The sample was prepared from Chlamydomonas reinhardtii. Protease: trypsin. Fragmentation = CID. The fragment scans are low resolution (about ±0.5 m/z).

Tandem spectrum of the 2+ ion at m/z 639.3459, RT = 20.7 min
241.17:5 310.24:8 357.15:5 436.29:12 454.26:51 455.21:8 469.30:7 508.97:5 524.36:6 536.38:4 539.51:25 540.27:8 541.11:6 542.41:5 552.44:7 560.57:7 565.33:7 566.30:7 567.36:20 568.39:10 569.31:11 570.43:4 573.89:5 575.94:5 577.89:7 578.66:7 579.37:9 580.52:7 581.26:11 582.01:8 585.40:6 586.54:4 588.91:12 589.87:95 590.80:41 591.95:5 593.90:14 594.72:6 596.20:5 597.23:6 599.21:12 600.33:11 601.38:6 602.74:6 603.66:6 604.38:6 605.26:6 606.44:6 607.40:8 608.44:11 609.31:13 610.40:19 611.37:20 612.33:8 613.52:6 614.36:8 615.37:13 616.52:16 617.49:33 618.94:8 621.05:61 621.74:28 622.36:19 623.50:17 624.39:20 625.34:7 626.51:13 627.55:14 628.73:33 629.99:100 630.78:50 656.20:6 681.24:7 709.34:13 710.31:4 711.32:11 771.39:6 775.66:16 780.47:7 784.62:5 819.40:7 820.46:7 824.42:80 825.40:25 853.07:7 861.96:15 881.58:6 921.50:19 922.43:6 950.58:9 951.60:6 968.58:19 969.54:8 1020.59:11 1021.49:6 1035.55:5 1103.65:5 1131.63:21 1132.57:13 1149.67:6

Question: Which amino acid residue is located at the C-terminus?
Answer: K (lysine).

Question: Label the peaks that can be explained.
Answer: y2 +YK (310.24) | y5 +DGS (569.31) | y7 +AA (711.32) | y8 +I (824.42) | y9 +P (921.50) | y10 +V (1020.59) | y11++ +R (588.91) | b3 +TRV (357.15) | b5 +PI (567.36) | b7 +AA (709.34) | b9 +DG (881.58) | b10 +S (968.58) | b11 +Y (1131.63) | b2-NH3 (241.17) | b4-H2O (436.29) | b10-H2O (950.58) | a6 (610.40) | a11 (1103.65) | y4 or b4 (454.26) | precursor-H2O++ (629.99) | b5 M+1 (568.39) | y5 M+1 (570.43) | b7 M+1 (710.31) | y8 M+1 (825.40) | y9 M+1 (922.43) | b10 M+1 (969.54) | y10 M+1 (1021.49) | b11 M+1 (1132.57)

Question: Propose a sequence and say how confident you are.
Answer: TRVPIAADGSYK, near certain, 99%

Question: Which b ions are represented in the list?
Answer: b3, b5, b7, b9, b10 and b11.